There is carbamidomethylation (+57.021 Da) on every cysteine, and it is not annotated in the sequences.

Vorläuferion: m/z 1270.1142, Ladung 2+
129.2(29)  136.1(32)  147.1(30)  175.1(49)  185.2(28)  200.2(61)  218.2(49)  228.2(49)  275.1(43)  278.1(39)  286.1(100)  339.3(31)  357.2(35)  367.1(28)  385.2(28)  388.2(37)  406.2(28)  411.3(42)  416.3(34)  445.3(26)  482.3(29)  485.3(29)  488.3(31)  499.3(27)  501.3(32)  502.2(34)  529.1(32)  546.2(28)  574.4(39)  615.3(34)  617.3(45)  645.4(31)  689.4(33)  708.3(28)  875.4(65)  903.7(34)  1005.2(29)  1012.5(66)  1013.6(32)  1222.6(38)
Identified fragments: 147.1 is y1 +K | 218.2 is y2 +A | 445.3 is y4 +NI | 574.4 is y5 +E | 689.4 is y6 +D | 875.4 is y7 +W | 1012.5 is y8 +H | 1222.6 is y10 +PL | 286.1 is b3 +GDL | 385.2 is b4 +V | 499.3 is b5 +N | 129.2 is y1-H2O | 200.2 is y2-H2O | 367.1 is b4-H2O | 482.3 is b5-NH3 | 645.4 is b6-NH3 | 357.2 is a4 | 136.1 is Y immonium | 1013.6 is y8 iso1
Peptide call: GDLVNYAGVAGDANPLHWDENIAK
Estimated probability: 0.99
Molecular formula: C112H167N31O37; Mass error: -0.0 ppm; Explained intensity: 51%; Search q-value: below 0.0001; Protein: MaoC-like dehydratase (MSMEI_6572, I7FVN2); Location: 227-250; Species: Mycolicibacterium smegmatis

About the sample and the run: Sample source (organism): Mycolicibacterium smegmatis. Conditions of this sample: material: whole cells; medium: Middlebrook 7H9; time: mid-exponential phase (OD600 0.8); genotype: wild type. enzyme=trypsin. Acquired on Orbitrap Fusion. Low-resolution MS/MS; allow 0.5 m/z on fragment masses.